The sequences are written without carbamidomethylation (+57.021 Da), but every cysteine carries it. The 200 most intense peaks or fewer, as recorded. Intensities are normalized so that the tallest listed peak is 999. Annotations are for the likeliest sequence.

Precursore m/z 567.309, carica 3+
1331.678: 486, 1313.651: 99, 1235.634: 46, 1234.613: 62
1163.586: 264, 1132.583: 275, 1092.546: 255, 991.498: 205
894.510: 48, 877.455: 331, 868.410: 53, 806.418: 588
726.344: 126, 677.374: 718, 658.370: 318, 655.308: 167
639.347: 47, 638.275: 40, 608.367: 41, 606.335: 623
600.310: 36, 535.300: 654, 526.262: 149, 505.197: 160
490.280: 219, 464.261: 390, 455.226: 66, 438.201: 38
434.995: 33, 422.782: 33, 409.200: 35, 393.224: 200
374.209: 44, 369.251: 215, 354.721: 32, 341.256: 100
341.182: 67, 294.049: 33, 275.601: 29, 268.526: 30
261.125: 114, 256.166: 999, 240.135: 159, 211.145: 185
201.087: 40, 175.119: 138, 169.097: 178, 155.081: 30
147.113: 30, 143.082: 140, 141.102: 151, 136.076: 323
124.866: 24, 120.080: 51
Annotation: [(175.119, "y1 +R"), (393.224, "y3 +FA"), (464.261, "y4 +A"), (535.300, "y5 +A"), (606.335, "y6 +A"), (677.374, "y7 +A"), (806.418, "y8 +E"), (877.455, "y9 +A"), (991.498, "y10 +N"), (1092.546, "y11 +T"), (1163.586, "y12 +A"), (1234.613, "y13 +A"), (1331.678, "y14 +P"), (143.082, "b2 +AA"), (256.166, "b3 +L"), (369.251, "b4 +L"), (894.510, "b10"), (1313.651, "y14-H2O"), (341.256, "a4"), (141.102, "internal PA-CO"), (169.097, "internal PA"), (201.087, "internal AE"), (211.145, "internal LP"), (240.135, "internal PAA"), (341.182, "internal PAAT"), (455.226, "internal PAATN"), (526.262, "internal PAATNA"), (120.080, "immonium F")]
First choice: AALLPAATNAEAAAAFAR
Est. probability: 0.99
Modified residues: none
Molecular formula: C75H122N22O23
Monoisotopic mass: 1698.9053 Da
Backbone bonds with an ion: 15 of 17
Residues whose order the peaks leave open: F16-A17

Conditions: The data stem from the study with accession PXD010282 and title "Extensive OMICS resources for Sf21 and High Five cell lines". Organisms in this study: Spodoptera frugiperda and Trichoplusia ni. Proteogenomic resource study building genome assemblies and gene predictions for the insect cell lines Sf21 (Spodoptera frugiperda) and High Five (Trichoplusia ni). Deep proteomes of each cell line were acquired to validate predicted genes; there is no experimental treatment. Sample details: strain: High Five; material: cells; extract: tryptic peptides, high pH reversed-phase prefractionated; method: MaxQuant Andromeda peak list, HCD FTMS. The sample was digested using trypsin. Peaks come from MaxQuant's processed lists, in which most multiply charged fragments are given as 1+.